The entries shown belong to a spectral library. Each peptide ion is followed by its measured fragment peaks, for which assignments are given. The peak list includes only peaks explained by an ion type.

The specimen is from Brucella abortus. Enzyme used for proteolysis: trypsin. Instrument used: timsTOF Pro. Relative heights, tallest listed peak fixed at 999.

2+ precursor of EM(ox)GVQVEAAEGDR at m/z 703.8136
  547.241 → 754 <y5>
  618.284 → 999 <y6>
  643.277 → 280 <b6-NH3>
  747.328 → 692 <y7>
  842.368 → 517 <b8-H2O>
  846.394 → 114 <y8>
  974.448 → 438 <y9>
  975.458 → 535 <y9 iso1>
  1073.520 → 421 <y10>
  1117.461 → 280 <b11>
Certainty: 0.99

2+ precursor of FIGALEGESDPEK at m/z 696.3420
  233.169 → 310 <a2>
  261.159 → 193 <b2>
  361.222 → 306 <a4>
  373.208 → 300 <y3>
  389.217 → 848 <b4>
  502.303 → 106 <b5>
  537.752 → 217 <y10^2>
  575.264 → 119 <y5>
  622.802 → 172 <y12^2>
  631.356 → 130 <b6>
  704.306 → 159 <y6>
  761.329 → 939 <y7>
  890.373 → 999 <y8>
  1003.450 → 723 <y9>
  1131.520 → 648 <y11>
  1245.572 → 108 <b12>
Certainty: 0.99

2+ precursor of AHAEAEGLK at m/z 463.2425
  418.719 → 133 <y8-H2O^2>
  427.724 → 461 <y8^2>
  446.263 → 145 <y4>
  517.302 → 348 <y5>
  628.327 → 34 <y6-H2O>
  646.345 → 49 <y6>
  666.293 → 563 <b7>
  699.371 → 120 <y7-H2O>
  717.375 → 999 <y7>
  925.473 → 446 <prec>
Certainty: 0.99